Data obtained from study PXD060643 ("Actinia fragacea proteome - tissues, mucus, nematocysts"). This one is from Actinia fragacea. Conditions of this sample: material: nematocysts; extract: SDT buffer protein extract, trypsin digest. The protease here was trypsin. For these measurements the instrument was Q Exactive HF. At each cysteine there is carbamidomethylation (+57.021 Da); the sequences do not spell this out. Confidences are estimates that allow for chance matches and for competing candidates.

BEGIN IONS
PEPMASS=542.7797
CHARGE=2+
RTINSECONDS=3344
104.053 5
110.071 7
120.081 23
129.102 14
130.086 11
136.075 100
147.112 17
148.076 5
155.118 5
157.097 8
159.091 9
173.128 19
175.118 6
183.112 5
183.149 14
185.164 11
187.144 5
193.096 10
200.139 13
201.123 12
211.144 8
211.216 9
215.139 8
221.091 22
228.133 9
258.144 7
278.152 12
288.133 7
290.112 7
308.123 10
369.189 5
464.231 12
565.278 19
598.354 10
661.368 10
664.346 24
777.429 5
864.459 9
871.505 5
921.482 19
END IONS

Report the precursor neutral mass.
The calculation (m/z − 1.00728) × 2 returns 1083.545 Da.

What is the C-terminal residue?
Residue: lysine (K).

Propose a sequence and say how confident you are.
#1 YGSLVTWMK, 0.99

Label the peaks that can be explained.
147.112 (y1), 278.152 (y2), 464.231 (y3), 565.278 (y4), 664.346 (y5), 777.429 (y6), 864.459 (y7), 921.482 (y8), 221.091 (b2), 308.123 (b3), 129.102 (y1-H2O), 130.086 (y1-NH3), 290.112 (b3-H2O), 193.096 (a2), 173.128 (internal SL-CO), 183.112 (internal SL-H2O), 201.123 (internal SL), 258.144 (internal GSL), 288.133 (internal TW), 104.053 (Imm-M), 136.075 (Imm-Y), 159.091 (Imm-W)